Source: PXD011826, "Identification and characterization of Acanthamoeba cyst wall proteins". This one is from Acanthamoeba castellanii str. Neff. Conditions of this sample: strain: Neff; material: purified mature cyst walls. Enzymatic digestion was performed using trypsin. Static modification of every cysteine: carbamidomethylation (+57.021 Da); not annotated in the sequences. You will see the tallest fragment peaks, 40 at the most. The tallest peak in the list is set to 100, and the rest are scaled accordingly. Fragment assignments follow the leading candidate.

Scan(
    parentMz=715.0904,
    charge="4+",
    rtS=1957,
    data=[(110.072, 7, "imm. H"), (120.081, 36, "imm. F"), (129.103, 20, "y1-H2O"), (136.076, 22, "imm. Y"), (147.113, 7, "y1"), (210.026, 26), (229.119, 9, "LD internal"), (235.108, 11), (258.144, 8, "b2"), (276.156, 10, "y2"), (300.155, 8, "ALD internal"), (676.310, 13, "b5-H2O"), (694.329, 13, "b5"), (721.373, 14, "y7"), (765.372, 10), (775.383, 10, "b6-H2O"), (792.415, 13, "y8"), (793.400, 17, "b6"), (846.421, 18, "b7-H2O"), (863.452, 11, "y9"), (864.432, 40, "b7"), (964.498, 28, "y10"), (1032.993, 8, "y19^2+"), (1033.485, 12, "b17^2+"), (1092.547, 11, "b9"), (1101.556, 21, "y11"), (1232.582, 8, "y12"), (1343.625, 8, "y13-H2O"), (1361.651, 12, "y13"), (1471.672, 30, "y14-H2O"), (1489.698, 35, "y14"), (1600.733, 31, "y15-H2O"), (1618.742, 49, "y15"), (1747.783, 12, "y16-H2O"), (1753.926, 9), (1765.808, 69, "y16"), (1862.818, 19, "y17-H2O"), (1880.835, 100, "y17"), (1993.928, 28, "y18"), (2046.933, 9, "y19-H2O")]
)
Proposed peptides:
1. EKLCYVALDFEQEMHTAASSSALEK | firm, 99%
Mods: only the fixed ones
Matched intensity: 93%
Bonds covered: 17 of 24
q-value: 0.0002
Neutral mass: 2856.332 Da
Stretches of unproven order: E1-K2, L3-Y5, S19-L23